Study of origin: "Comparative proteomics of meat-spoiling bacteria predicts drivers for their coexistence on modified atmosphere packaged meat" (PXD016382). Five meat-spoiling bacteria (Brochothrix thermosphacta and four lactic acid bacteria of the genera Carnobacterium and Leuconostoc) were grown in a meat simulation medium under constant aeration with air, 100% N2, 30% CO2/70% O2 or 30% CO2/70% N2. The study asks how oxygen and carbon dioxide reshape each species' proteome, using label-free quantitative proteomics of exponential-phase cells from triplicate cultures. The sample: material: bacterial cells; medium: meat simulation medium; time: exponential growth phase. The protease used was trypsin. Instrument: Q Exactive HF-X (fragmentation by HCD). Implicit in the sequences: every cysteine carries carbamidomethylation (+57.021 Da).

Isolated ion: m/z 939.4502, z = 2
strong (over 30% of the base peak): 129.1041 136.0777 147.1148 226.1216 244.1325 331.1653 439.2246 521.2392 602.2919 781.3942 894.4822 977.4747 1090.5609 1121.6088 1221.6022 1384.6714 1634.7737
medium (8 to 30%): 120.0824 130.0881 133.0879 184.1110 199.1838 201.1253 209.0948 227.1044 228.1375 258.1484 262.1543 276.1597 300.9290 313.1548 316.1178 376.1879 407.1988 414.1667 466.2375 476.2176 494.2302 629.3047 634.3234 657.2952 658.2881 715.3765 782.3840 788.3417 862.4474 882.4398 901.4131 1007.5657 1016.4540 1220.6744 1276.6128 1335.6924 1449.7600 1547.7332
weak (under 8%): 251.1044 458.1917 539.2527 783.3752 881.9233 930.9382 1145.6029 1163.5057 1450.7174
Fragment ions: 147.1148 [y1 +K], 276.1597 [y2 +E], 439.2246 [y3 +Y], 602.2919 [y4 +Y], 715.3765 [y5 +L], 862.4474 [y6 +F], 977.4747 [y7 +D], 1090.5609 [y8 +L], 1221.6022 [y9 +M], 1384.6714 [y10 +Y], 1547.7332 [y11 +Y], 1634.7737 [y12 +S], 244.1325 [b2 +DK], 331.1653 [b3 +S], 494.2302 [b4 +Y], 657.2952 [b5 +Y], 788.3417 [b6 +M], 1016.4540 [b8 +LD], 1276.6128 [b10 +FL], 129.1041 [y1-18], 130.0881 [y1-17], 258.1484 [y2-18], 226.1216 [b2-18], 227.1044 [b2-17], 313.1548 [b3-18], 476.2176 [b4-18], 466.2375 [a4], 629.3047 [a5], 930.9382 [parent-17^2+], 251.1044 [internal-SY], 120.0824 [immonium F], 136.0777 [immonium Y]
Candidate: DKSYYMLDFLYYEK 99%
Chemical formula: C90H124N16O26S; Calculated monoisotopic mass: 1876.8593 Da; Error: +14.1 ppm; Bond coverage: 12 of 13; From protein: Helix-turn-helix transcriptional regulator (CKN69_05805, A0A2R8A313)
Probably co-isolated: AEDLNDVNILFIGSDSR/2 at m/z 939.48, with 262.1543 [y2], 316.1178 [b3], 521.2392 [y5], 634.3234 [y6], 781.3942 [y7], 894.4822 [y8], 1007.5657 [y9], 1121.6088 [y10], 1220.6744 [y11], 1449.7600 [y13]